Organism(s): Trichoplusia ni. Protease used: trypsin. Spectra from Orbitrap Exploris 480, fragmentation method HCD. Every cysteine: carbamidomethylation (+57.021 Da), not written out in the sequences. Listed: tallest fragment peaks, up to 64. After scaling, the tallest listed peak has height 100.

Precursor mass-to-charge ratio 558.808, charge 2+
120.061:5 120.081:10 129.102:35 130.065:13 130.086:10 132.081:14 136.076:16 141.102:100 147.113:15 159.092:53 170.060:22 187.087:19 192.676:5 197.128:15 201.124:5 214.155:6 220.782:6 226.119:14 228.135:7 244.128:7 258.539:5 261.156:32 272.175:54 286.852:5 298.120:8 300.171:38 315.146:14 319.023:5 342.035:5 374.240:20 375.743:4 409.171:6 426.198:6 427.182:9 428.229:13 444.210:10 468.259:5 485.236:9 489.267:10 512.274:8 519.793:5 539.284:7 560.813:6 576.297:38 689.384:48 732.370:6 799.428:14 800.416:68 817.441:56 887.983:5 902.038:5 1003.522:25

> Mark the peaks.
{"129.102": "y1-H2O", "130.086": "y1-NH3", "147.113": "y1", "159.092": "imm(W)", "201.124": "internal LS", "228.135": "internal IN", "244.128": "y2-NH3", "261.156": "y2", "272.175": "a2", "300.171": "b2", "315.146": "internal WQ", "374.240": "y3", "428.229": "b3", "444.210": "internal QLSD", "489.267": "y4", "576.297": "y5", "689.384": "y6", "799.428": "y7-H2O", "800.416": "y7-NH3", "817.441": "y7", "1003.522": "y8"}

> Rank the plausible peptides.
IWQLSDINK [secure]

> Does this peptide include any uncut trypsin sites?
No missed cleavages.

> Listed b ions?
b2 and b3.